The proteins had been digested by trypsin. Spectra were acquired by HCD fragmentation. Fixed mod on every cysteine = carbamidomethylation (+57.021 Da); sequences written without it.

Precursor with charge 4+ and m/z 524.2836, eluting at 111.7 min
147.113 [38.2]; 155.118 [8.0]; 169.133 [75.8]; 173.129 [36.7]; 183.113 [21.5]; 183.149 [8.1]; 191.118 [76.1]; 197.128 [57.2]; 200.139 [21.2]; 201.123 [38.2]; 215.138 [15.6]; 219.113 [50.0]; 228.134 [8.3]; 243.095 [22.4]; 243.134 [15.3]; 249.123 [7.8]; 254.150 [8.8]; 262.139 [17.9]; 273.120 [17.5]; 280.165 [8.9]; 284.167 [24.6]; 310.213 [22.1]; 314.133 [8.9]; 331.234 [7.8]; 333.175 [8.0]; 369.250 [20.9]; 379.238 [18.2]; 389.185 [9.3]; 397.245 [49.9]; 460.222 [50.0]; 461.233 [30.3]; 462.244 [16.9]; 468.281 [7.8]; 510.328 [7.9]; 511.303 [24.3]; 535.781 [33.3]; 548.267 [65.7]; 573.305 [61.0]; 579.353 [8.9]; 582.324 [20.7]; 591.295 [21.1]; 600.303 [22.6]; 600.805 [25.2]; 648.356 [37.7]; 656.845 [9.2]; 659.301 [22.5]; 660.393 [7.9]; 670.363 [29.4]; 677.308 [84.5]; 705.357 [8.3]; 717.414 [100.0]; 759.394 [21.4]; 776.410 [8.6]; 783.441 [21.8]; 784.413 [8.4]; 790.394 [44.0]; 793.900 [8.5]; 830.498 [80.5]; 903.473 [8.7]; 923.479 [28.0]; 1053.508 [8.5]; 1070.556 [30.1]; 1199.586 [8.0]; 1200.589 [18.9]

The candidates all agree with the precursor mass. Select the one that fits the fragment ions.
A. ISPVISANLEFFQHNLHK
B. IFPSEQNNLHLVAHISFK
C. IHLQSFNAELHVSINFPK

The answer is A. How many b and y ions match? 15 for A, 1 for B and 1 for C.

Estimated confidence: 99%
Fragment assignments: [(147.113, "y1"), (173.129, "a2"), (183.113, "b2-H2O"), (201.123, "b2"), (273.120, "internal SAN"), (280.165, "b3-H2O"), (284.167, "y2"), (310.213, "internal PVI"), (369.250, "a4"), (379.238, "b4-H2O"), (397.245, "b4"), (462.244, "y7++"), (468.281, "internal PVISA"), (510.328, "b5"), (511.303, "y4"), (535.781, "y8++"), (579.353, "b6-H2O"), (582.324, "internal PVISAN"), (591.295, "y9-H2O++"), (600.303, "y9++"), (600.805, "y9++ iso1"), (648.356, "y5"), (656.845, "y10++"), (705.357, "y11-NH3++"), (759.394, "y6-NH3"), (776.410, "y6"), (923.479, "y7"), (1053.508, "y8-NH3"), (1070.556, "y8"), (1199.586, "y9")]
Probable co-eluting peptide: AFLGSLEALK, charge 2, m/z 524.80; its peaks: b2 219.113, y3 331.234, y6 660.393, y7 717.414, y8 830.498